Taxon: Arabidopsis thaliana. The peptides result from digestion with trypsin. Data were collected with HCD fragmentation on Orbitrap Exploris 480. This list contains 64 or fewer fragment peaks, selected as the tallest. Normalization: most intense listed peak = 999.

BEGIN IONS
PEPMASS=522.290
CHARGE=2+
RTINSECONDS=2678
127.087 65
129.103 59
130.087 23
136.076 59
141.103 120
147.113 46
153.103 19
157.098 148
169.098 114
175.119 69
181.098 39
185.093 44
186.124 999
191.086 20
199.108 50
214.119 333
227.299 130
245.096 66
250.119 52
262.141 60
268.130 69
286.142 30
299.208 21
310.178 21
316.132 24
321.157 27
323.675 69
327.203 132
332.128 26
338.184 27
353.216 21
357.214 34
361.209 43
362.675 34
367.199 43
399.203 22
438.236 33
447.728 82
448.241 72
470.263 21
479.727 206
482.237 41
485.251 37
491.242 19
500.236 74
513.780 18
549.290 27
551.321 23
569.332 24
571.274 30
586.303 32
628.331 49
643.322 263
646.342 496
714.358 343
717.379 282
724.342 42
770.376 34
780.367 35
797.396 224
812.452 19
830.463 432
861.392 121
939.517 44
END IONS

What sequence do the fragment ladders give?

The precursor's neutral mass is 1042.565 Da, given m/z 522.290 and charge 2+.

y ladder (C-terminus first), start = water + proton (19.018):
y1 147.113: +128.095 = K
y2 262.141: +115.028 = D
y3 361.209: +99.068 = V
y4 448.241: +87.032 = S
y5 549.290: +101.049 = T
y6 646.342: +97.052 = P
y7 717.379: +71.037 = A
y8 830.463: +113.084 = L/I
How far from the last y ion to MH+? 213.11 = tentatively G + R, or N + V, order unknown

With a proton (1.007) as the starting point, the b ladder from the N-terminus reads:
b2 214.119: +213.112 = tentatively G + R, or N + V, order unknown
b3 327.203: +113.084 = L/I

From these steps alone: [213.112]LAPTSVDK. I and L are not distinguished.

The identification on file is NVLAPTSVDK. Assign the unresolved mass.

Gap 213.112 -> NV (213.111)
Total: 1042.566 Da calculated, 1042.565 Da from the precursor.

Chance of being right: 99%
Peaks accounted for: 129.10: y1-H2O+, 130.09: y1-NH3+, 141.10: AP-CO internal, 147.11: y1+, 169.10: AP internal, 181.10: PT-H2O internal, 186.12: a2+, 199.11: PT internal, 214.12: b2+, 262.14: y2+, 268.13: PTS-H2O internal, 286.14: PTS internal, 299.21: a3+, 310.18: b3-NH3+, 323.68: y6++, 327.20: b3+, 361.21: y3+, 448.24: y4+, 500.24: PTSVD internal, 513.78: prec-NH3++, 549.29: y5+, 628.33: y6-H2O+, 646.34: y6+, 717.38: y7+, 812.45: y8-H2O+, 830.46: y8+